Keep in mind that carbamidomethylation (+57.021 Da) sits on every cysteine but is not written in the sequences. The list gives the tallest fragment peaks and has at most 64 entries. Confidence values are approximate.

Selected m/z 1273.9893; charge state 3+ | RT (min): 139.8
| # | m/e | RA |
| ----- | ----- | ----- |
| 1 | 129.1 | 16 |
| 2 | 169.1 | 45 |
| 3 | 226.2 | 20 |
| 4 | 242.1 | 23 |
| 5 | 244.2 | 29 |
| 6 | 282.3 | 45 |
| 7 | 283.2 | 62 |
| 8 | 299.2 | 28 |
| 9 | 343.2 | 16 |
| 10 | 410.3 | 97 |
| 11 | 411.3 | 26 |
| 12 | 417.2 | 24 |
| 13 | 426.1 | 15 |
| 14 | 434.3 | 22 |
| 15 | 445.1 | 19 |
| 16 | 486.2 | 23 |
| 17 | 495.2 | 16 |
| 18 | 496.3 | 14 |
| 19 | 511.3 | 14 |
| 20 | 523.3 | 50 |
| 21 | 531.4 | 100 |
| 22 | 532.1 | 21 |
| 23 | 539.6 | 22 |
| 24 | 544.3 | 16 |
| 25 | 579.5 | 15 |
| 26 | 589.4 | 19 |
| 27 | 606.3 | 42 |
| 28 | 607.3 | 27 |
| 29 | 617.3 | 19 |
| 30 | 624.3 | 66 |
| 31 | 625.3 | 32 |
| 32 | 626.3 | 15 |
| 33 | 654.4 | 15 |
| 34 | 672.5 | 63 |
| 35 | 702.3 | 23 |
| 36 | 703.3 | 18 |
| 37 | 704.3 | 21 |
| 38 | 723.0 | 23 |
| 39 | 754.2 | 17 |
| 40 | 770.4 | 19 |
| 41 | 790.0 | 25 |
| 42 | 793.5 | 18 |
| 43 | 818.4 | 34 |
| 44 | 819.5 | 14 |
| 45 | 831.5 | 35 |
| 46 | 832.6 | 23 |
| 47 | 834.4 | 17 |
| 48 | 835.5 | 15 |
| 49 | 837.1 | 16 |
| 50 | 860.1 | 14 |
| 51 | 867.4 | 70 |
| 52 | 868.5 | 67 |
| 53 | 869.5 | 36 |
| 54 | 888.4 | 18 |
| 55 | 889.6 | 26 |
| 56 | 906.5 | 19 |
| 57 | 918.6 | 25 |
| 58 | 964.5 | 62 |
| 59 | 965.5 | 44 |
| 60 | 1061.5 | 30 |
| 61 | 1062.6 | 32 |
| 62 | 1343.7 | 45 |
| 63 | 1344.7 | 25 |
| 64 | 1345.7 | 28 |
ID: KPSLLYEGFESPTM[+15.9949]ASVPALQLTPANPPPPEVSNPK
Confidence in the match: good, 90%
Other possibilities: nothing close
Molecular formula: C173H271N41O54S
Theoretical neutral mass: 3818.9441 Da
Precursor error: +0.5 ppm
Intensity explained: 38%
Cleavages seen: 14 of 35
Fragment assignments: 244.2 y2 | 544.3 y5 | 770.4 y7 | 867.4 y8 | 434.3 y8++ | 964.5 y9 | 1061.5 y10 | 531.4 y10++ | 1343.7 y13 | 672.5 y13++ | 723.0 y14++ | 226.2 b2 | 426.1 b4 | 702.3 b6 | 831.5 b7 | 888.4 b8 | 834.4 b15++ | 129.1 y1-H2O | 445.1 y4 or b8++ | 832.6 b7 13C | 965.5 y9 13C | 1344.7 y13 13C

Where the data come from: The digest was prepared with trypsin. The fragmentation method was HCD. Fragment tolerance: 0.5 m/z.